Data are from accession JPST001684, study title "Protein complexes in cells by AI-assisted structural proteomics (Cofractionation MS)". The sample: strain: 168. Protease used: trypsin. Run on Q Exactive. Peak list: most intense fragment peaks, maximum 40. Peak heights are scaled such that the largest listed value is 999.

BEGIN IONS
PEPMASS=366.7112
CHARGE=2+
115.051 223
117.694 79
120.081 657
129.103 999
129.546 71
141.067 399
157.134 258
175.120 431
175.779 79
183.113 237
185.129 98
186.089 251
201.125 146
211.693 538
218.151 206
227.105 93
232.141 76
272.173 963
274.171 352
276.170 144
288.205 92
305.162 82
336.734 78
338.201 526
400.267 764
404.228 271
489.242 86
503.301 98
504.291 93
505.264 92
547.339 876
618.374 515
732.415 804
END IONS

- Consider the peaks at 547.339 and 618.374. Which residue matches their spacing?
  Peak-to-peak difference 71.035; matches alanine (A), residue mass 71.037.

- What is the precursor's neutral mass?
  It comes to 731.408 Da, via (m/z − 1.00728) × 2.

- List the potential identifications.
  GGAFKPR
Reliability: near certain, 99%

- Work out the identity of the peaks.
  115.051 is b2; 120.081 is F immonium; 175.120 is y1; 186.089 is b3; 272.173 is y2; 274.171 is y4^2; 276.170 is int FK; 338.201 is y6^2; 400.267 is y3; 404.228 is int GAFK; 547.339 is y4; 618.374 is y5; 732.415 is prec